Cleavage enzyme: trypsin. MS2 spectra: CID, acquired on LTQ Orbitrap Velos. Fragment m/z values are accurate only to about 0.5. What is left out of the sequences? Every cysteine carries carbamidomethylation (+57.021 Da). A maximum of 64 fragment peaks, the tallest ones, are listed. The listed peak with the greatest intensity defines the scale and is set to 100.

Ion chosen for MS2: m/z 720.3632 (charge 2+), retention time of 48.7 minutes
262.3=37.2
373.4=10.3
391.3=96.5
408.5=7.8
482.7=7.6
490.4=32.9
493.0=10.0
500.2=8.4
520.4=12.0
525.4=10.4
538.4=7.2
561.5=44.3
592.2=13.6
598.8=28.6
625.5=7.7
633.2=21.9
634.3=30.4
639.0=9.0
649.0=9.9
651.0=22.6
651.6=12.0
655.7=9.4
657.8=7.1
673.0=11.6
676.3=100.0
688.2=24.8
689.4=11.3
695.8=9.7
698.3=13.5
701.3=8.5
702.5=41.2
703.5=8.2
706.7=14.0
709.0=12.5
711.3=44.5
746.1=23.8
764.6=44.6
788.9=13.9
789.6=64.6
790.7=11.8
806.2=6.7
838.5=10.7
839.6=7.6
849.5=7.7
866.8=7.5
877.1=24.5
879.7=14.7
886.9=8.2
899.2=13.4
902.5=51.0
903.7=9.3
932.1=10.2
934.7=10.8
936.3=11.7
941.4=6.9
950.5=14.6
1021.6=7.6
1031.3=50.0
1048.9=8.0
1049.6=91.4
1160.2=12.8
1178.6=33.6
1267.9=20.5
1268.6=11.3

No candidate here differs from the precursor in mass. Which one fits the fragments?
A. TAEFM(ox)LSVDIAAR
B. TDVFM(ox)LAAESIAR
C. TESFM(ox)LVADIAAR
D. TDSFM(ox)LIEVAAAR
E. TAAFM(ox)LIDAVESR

Option: E; peptide: TAAFM(ox)LIDAVESR.

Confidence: very strong
Peaks accounted for: y(6) at 676.3, y(3) or b(4) at 391.3, y(9) at 1049.6, y(7) at 789.6, y(8) at 902.5, b(7) at 764.6, precursor-H2O++ at 711.3, y(5) at 561.5, y(2) at 262.3, b(11) at 1178.6, y(4) at 490.4, y(11)++ at 634.3, y(10)++ at 598.8, b(6)-H2O at 633.2, y(11) at 1267.9, b(9) at 950.5, b(5)-H2O at 520.4, y(7) iso1 at 790.7, y(9)++ at 525.4, b(4)-H2O at 373.4, y(11)-H2O++ at 625.5, a(10) at 1021.6, b(5) at 538.4